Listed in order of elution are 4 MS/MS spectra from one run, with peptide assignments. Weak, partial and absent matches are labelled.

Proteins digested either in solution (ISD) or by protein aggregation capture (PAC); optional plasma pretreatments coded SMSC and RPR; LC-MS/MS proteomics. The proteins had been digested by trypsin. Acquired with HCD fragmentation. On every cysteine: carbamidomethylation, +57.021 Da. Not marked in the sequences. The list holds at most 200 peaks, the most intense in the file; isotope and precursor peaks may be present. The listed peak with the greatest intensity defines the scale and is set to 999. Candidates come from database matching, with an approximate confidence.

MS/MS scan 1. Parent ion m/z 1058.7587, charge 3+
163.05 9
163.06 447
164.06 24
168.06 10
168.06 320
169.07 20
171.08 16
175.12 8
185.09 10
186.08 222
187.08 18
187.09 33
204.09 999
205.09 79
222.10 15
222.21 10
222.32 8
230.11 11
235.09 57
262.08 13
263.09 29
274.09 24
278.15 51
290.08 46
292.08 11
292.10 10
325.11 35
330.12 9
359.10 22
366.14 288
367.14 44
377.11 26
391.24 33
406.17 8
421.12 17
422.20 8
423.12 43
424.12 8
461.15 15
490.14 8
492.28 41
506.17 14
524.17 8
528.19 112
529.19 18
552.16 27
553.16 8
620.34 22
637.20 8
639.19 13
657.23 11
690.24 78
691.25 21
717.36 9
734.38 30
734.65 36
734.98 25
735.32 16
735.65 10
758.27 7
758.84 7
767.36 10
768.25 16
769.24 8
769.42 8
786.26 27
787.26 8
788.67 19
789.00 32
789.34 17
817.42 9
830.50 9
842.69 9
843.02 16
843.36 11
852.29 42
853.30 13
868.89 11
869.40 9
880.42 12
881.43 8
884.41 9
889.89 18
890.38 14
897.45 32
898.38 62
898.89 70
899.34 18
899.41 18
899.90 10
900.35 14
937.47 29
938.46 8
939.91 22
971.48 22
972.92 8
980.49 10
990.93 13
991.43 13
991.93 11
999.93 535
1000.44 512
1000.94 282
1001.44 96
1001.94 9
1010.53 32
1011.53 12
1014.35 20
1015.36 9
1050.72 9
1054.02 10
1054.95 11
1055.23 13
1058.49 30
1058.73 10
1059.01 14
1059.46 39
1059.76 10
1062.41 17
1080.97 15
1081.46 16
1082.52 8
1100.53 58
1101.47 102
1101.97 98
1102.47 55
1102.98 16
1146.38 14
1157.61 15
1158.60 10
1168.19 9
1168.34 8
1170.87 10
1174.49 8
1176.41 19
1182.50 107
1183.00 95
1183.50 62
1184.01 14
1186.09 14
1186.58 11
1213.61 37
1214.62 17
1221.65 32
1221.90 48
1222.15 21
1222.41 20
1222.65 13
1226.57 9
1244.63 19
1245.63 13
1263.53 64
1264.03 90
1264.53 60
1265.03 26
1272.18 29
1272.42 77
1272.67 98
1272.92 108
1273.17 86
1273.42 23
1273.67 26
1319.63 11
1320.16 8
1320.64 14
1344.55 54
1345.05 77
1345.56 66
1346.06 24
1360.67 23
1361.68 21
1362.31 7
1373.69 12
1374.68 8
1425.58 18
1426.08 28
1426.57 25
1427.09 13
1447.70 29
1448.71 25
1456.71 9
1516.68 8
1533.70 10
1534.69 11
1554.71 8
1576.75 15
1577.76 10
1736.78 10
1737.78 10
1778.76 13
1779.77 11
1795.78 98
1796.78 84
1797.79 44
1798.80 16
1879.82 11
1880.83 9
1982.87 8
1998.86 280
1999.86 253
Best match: MMCESFIYNQTLMK with an N-glycan of about 1378 Da, composition not settled
Confidence: 90%
Explained peaks: ox HexNAc at 204.09 | Y1^2+ at 999.93 | Y1^2+ isotope at 1000.44 | ox HexNAc-2H2O at 168.06 | ox HexHexNAc at 366.14 | Y1^2+ 2nd isotope at 1000.94 | Y1 at 1998.86 | Y1 isotope at 1999.86 | ox HexNAc-H2O at 186.08 | ox Hex2HexNAc at 528.19 | Y3^2+ at 1182.50 | Y2^2+ at 1101.47 | Y0 at 1795.78 | Y2^2+ isotope at 1101.97 | Y1^2+ 3rd isotope at 1001.44 | Y3^2+ isotope at 1183.00 | Y4^2+ isotope at 1264.03 | Y0 isotope at 1796.78 | ox HexNAc isotope at 205.09 | Y5^2+ isotope at 1345.05 | Y5^2+ 2nd isotope at 1345.56 | Y4^2+ at 1263.53 | Y3^2+ 2nd isotope at 1183.50 | Y4^2+ 2nd isotope at 1264.53 | a2 at 235.09 | Y2^2+ 2nd isotope at 1102.47 | Y5^2+ at 1344.55 | y2 at 278.15 | int. CE at 290.08 | ox HexHexNAc isotope at 367.14 | Y0 2nd isotope at 1797.79 | b3 at 423.12 | y4 at 492.28 | Y2^3+ at 734.65 | y3 at 391.24 | Y3^3+ isotope at 789.00 | y8 at 1010.53 | y7 at 897.45 | y6 at 734.38 | b2 at 263.09 | b6 at 786.26 | b4 at 552.16 | int. CES at 377.11 | Y4^2+ 3rd isotope at 1265.03 | Y2^3+ isotope at 734.98 | Y5^2+ 3rd isotope at 1346.06 | int. CES-18 at 359.10 | y5 at 620.34 | ox HexNAc-2H2O isotope at 169.07 | y10 at 1244.63 | Y3^3+ at 788.67 | ox Hex2HexNAc isotope at 529.19 | b7 at 899.34 | ox HexNAc-H2O isotope at 187.08 | b8 at 1062.41 | int. MCE at 421.12 | Y3^3+ 2nd isotope at 789.34 | Y2^3+ 2nd isotope at 735.32 | b6-18 at 768.25 | Y0 3rd isotope at 1798.80 | Y2^2+ 3rd isotope at 1102.98 | y9 at 1157.61 | Y3^2+ 3rd isotope at 1184.01 | b7 isotope at 900.35 | b5 at 639.19 | y10 isotope at 1245.63 | int. CE-28 at 262.08 | y8 isotope at 1011.53 | y7-17 at 880.42 | int. MC at 292.08 | int. QT at 230.11 | y9 isotope at 1158.60 | Y2^3+ 3rd isotope at 735.65 | int. YNQ at 406.17 | y7-17 isotope at 881.43 | b6 isotope at 787.26 | b4 isotope at 553.16 | b3 isotope at 424.12 | a6 at 758.27

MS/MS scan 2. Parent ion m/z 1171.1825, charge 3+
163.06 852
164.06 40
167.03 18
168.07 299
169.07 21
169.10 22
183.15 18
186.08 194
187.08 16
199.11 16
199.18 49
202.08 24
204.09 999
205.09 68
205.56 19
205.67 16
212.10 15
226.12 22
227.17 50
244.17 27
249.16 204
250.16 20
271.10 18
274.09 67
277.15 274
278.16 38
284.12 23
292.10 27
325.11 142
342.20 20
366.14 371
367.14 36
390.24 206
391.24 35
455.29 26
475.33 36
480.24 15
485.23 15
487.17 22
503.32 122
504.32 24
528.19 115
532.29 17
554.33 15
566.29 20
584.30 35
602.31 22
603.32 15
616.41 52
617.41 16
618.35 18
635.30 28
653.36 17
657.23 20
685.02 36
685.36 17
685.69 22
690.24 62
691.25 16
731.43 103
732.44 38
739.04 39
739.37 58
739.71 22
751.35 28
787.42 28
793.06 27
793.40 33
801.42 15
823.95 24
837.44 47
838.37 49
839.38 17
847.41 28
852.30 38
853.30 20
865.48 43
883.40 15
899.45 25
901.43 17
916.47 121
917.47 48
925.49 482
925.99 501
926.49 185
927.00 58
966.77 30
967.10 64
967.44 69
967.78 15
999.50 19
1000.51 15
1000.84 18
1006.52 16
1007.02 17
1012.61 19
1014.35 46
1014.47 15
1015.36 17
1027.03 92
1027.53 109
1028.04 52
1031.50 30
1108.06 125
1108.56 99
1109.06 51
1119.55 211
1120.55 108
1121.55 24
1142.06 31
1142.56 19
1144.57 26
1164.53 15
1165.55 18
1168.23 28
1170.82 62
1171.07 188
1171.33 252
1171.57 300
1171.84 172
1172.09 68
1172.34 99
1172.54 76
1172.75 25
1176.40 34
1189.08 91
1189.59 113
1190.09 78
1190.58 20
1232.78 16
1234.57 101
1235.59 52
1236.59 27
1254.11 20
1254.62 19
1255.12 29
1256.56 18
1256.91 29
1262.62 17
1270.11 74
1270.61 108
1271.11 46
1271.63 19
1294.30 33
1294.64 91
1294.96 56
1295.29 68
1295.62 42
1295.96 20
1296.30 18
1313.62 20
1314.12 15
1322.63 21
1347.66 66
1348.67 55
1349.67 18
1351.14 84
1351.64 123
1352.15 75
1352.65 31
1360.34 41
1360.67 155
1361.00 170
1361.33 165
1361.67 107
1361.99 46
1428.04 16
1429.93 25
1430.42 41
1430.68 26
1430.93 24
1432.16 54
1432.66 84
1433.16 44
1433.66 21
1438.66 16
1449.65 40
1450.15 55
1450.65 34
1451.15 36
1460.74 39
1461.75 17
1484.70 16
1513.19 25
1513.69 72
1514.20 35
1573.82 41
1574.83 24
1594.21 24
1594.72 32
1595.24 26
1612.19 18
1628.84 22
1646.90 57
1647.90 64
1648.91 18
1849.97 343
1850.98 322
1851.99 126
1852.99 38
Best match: YIIILDPAISGNETK, glycosylated (about 1865 Da of glycan, composition uncertain)
Confidence: 90%
Explained peaks: ox HexNAc at 204.09 | Y1^2+ isotope at 925.99 | Y1^2+ at 925.49 | ox HexHexNAc at 366.14 | Y1 at 1849.97 | Y1 isotope at 1850.98 | ox HexNAc-2H2O at 168.07 | b2 at 277.15 | b3 at 390.24 | a2 at 249.16 | ox HexNAc-H2O at 186.08 | Y1^2+ 2nd isotope at 926.49 | Y1 2nd isotope at 1851.99 | Y3^2+ at 1108.06 | b4 at 503.32 | y9 at 916.47 | ox Hex2HexNAc at 528.19 | Y4^2+ isotope at 1189.59 | Y2^2+ isotope at 1027.53 | Y5^2+ isotope at 1270.61 | b6 at 731.43 | Y3^2+ isotope at 1108.56 | Y2^2+ at 1027.03 | Y4^2+ at 1189.08 | Y4^2+ 2nd isotope at 1190.09 | Y5^2+ at 1270.11 | ox HexNAc isotope at 205.09 | Y0 isotope at 1647.90 | Y1^2+ 3rd isotope at 927.00 | Y3^3+ isotope at 739.37 | Y0 at 1646.90 | b5 at 616.41 | Y2^2+ 2nd isotope at 1028.04 | Y3^2+ 2nd isotope at 1109.06 | int. II at 227.17 | int. II-28 at 199.18 | y9 isotope at 917.47 | Y5^2+ 2nd isotope at 1271.11 | Y3^3+ at 739.04 | b6 isotope at 732.44 | Y1 3rd isotope at 1852.99 | b2 isotope at 278.16 | Y2^3+ at 685.02 | ox HexHexNAc isotope at 367.14 | a4 at 475.33 | b3 isotope at 391.24 | Y4^3+ isotope at 793.40 | y10 at 1031.50 | y6 at 635.30 | Y4^3+ at 793.06 | int. IILD at 455.29 | y9-17 at 899.45 | b4 isotope at 504.32 | Y0^2+ at 823.95 | int. DPA at 284.12 | Y3^3+ 2nd isotope at 739.71 | int. PA at 169.10 | Y2^3+ 2nd isotope at 685.69 | ox HexNAc-2H2O isotope at 169.07 | Y4^2+ 3rd isotope at 1190.58 | int. ILD at 342.20 | a2 isotope at 250.16 | b9 at 1012.61 | Y0 2nd isotope at 1648.91 | Y2^3+ isotope at 685.36 | b5 isotope at 617.41 | ox HexNAc-H2O isotope at 187.08

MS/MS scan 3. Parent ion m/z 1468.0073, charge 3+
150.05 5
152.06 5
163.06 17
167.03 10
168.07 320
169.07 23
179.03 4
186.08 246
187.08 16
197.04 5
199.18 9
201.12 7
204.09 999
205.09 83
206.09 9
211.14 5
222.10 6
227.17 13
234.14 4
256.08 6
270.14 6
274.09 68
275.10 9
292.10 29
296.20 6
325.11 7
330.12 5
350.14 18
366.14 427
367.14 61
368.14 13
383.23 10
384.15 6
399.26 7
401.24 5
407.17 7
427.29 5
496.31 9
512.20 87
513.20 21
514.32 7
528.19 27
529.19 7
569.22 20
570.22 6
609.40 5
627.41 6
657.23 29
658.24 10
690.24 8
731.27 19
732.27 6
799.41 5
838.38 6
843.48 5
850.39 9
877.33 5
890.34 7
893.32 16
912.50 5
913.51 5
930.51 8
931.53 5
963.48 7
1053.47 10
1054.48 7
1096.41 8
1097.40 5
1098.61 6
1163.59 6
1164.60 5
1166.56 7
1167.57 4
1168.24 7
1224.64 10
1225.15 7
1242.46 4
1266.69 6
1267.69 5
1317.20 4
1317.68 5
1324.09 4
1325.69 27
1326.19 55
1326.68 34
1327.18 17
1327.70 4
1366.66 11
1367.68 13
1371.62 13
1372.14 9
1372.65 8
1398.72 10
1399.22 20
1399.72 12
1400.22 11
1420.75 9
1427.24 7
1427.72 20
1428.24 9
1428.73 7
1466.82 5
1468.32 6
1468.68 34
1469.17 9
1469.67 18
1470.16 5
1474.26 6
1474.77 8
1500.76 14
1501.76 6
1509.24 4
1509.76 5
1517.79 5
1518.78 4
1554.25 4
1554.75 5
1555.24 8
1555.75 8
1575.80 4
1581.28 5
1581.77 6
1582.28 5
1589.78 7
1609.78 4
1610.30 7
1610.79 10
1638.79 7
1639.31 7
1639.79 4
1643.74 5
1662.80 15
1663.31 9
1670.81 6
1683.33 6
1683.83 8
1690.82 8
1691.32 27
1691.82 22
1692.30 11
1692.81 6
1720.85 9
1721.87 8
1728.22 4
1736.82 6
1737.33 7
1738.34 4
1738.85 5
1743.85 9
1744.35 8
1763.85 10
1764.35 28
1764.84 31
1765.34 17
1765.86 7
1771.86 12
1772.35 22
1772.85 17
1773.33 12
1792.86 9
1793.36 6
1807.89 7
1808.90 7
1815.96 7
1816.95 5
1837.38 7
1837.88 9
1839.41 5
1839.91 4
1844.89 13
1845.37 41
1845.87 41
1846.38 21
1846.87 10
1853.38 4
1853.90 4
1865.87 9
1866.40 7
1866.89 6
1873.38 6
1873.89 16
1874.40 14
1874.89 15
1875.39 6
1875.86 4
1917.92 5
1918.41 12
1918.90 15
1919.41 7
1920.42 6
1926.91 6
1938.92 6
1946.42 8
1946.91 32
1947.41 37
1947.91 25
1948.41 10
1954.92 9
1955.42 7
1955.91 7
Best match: none found

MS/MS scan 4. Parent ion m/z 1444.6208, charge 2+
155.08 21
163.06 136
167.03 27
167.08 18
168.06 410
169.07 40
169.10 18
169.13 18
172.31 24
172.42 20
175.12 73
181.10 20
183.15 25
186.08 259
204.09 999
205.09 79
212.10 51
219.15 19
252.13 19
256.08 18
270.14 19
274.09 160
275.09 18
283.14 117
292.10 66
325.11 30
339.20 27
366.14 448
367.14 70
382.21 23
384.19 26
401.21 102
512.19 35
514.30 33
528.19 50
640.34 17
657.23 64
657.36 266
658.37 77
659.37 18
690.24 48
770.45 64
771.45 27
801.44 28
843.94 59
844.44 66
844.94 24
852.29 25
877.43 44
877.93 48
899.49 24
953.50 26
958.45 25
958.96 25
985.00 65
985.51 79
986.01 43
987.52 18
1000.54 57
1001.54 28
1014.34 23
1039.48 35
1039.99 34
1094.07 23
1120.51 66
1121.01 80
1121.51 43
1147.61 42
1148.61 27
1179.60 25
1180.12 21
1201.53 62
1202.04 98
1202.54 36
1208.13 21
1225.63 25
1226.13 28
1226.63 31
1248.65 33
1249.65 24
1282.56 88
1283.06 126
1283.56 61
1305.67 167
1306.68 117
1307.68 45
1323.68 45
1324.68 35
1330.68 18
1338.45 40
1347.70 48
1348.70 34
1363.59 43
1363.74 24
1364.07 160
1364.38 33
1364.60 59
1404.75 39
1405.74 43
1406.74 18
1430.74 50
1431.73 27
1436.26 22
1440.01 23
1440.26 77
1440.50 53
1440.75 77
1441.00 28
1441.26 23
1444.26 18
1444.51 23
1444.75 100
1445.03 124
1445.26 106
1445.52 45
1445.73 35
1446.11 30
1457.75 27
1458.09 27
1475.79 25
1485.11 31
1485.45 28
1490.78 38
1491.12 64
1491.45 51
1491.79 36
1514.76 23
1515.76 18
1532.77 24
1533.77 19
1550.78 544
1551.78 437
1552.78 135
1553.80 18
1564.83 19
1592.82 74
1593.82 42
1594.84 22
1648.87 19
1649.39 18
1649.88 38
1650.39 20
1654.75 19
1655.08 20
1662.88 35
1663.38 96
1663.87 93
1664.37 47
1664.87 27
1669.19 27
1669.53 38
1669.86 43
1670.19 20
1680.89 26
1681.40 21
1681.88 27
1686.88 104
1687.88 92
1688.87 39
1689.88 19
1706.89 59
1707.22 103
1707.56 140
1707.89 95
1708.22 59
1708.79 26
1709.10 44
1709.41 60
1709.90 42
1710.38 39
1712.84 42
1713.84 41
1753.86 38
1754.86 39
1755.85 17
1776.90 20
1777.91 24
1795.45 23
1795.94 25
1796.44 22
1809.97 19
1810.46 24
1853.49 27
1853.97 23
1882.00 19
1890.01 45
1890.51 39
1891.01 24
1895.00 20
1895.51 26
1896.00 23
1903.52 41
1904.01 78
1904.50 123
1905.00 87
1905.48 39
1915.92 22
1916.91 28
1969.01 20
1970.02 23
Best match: FVNWSSLLPER with an N-glycan of about 1541 Da, composition not settled
Confidence: 90%
Explained peaks: ox HexNAc at 204.09 | Y1 at 1550.78 | ox HexHexNAc at 366.14 | Y1 isotope at 1551.78 | ox HexNAc-2H2O at 168.06 | ox HexNAc-H2O at 186.08 | Y1 2nd isotope at 1552.78 | y3 at 401.21 | Y5^2+ isotope at 1121.01 | ox HexNAc isotope at 205.09 | y1 at 175.12 | ox HexHexNAc isotope at 367.14 | Y5^2+ at 1120.51 | ox Hex2HexNAc at 528.19 | Y2^2+ isotope at 877.93 | Y0 at 1347.70 | Y2^2+ at 877.43 | Y5^2+ 2nd isotope at 1121.51 | ox HexNAc-2H2O isotope at 169.07 | Y2 isotope at 1754.86 | Y2 at 1753.86 | Y4^2+ at 1039.48 | Y0 isotope at 1348.70 | Y4^2+ isotope at 1039.99 | y4 at 514.30 | y7 at 801.44 | Y3 isotope at 1916.91 | y3-17 at 384.19 | Y3^2+ isotope at 958.96 | Y3^2+ at 958.45 | Y3 at 1915.92 | Y1 3rd isotope at 1553.80 | Y2 2nd isotope at 1755.85